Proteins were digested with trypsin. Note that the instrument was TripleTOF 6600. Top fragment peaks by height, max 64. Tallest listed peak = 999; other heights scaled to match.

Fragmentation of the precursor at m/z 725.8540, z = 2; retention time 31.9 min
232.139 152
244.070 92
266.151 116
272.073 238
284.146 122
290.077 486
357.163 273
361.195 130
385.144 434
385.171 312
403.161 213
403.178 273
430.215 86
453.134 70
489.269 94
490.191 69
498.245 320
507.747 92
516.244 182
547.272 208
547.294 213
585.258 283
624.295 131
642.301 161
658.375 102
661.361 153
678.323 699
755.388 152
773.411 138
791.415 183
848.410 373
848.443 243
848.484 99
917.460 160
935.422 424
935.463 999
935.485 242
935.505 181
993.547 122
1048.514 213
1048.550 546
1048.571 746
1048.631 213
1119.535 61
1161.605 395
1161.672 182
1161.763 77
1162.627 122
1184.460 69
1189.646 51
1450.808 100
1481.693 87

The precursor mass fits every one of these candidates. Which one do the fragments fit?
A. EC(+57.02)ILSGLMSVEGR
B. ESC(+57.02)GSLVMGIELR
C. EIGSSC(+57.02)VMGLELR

Option: A; peptide: EC(+57.02)ILSGLMSVEGR.

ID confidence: confident, 99%
Explained peaks:
  232.139 y2 +GR
  547.294 y5 +SVE
  678.323 y6 +M
  791.415 y7 +L
  848.443 y8 +G
  935.463 y9 +S
  1048.550 y10 +L
  290.077 b2 +EC(+57.02)
  403.161 b3 +I
  516.244 b4 +L
  773.411 y7-H2O
  917.460 y9-H2O
  272.073 b2-H2O
  498.245 b4-H2O
  642.301 b6-H2O
  755.388 b7-H2O